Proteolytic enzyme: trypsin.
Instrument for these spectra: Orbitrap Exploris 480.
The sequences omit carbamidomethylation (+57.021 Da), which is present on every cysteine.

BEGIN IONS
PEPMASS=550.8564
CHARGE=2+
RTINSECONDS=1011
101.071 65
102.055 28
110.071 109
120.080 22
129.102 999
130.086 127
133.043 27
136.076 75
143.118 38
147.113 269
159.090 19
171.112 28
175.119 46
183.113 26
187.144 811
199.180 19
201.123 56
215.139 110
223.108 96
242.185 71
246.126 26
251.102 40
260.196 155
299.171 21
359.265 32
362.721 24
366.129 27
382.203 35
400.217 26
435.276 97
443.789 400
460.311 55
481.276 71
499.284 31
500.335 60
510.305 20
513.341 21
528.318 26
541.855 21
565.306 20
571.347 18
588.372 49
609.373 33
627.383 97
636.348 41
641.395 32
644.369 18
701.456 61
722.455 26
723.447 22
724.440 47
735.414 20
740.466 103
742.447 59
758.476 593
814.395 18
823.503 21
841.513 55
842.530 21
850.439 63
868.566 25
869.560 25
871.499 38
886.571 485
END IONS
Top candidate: TLKGLQTVLK
P(correct): 99%
Modified residues: none
Elemental formula: C50H93N13O14
Theoretical neutral mass: 1099.6965 Da
Precursor error: +1.6 ppm
Matched intensity: 81%
Backbone bonds with an ion: 9 of 9
Order not fixed by the main ion series: none
Marked peaks:
101.071  immonium Q
129.102  y1-H2O
130.086  y1-NH3
143.118  internal GL-CO
147.113  y1
171.112  internal GL
183.113  internal TV-H2O
187.144  a2
201.123  internal TV
215.139  b2
242.185  y2-H2O
260.196  y2
299.171  internal GLQ
359.265  y3
362.721  b7-H2O^2+
400.217  internal GLQT
435.276  y8-NH3^2+
443.789  y8^2+
460.311  y4
500.335  y9^2+
513.341  b5
541.855  precursor-H2O^2+
571.347  y5-NH3
588.372  y5
641.395  b6
701.456  y6
724.440  b7-H2O
740.466  y7-H2O
742.447  b7
758.476  y7
823.503  b8-H2O
841.513  b8
868.566  y8-H2O
886.571  y8